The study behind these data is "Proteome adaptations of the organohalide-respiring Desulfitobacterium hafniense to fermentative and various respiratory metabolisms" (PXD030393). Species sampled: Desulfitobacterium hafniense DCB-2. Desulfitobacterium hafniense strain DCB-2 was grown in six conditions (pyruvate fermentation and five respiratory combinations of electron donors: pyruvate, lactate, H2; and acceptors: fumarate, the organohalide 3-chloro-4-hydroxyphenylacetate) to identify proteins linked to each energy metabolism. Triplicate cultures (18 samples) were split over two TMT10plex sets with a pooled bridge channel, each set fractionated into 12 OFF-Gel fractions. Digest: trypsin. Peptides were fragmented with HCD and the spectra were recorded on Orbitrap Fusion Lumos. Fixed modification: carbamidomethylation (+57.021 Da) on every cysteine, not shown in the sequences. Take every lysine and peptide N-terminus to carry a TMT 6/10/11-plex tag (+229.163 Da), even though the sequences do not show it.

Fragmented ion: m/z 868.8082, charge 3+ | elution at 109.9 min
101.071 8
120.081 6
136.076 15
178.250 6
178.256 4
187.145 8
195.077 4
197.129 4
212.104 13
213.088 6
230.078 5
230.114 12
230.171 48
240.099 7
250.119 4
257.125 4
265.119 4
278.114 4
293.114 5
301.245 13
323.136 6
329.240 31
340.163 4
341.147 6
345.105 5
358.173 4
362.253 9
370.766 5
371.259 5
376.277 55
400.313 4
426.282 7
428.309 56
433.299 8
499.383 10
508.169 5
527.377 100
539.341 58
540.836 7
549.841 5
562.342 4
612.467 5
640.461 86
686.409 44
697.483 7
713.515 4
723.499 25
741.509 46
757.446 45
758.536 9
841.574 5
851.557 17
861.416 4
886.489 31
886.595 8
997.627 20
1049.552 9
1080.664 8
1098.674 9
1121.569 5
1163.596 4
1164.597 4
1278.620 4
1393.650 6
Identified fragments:
101.071 imm. Q
120.081 imm. F
136.076 imm. Y
212.104 internal-TQ-H2O
230.078 internal-DN
230.114 internal-TQ
230.171 tag ion
250.119 internal-NY-CO
257.125 internal-QQ
265.119 internal-YE-CO
278.114 internal-NY
293.114 internal-YE
301.245 a1
329.240 b1
340.163 internal-TQQ-H2O
345.105 internal-DDN
358.173 internal-TQQ
376.277 y1
400.313 a2
428.309 b2
499.383 a3
508.169 internal-DDNY
527.377 b3
539.341 y2
612.467 a4
640.461 b4
686.409 y3
713.515 a5
723.499 b5-H2O
741.509 b5
757.446 y4
851.557 b6-H2O
886.489 y5
997.627 b7
1049.552 y6
1080.664 b8-H2O
1098.674 b8
1163.596 y7
1164.597 y7 isotope
1278.620 y8
1393.650 y9
Candidates:
- VVVLTQQTLDDNYEAFYK [near certain, 99%]
Modifications: only the fixed ones
Chemical formula: C114[13C]8H188N24[15N]2O36
Monoisotopic mass: 2603.3889 Da
Intensity explained: 86%
Cleavages seen: 16 of 17
Source protein: Glucosamine-6-phosphate deaminase (Dhaf_1549, B8FP74)
Location: 160-177
Neutral mass: 2603.403 Da
Order not fixed by the main ion series: none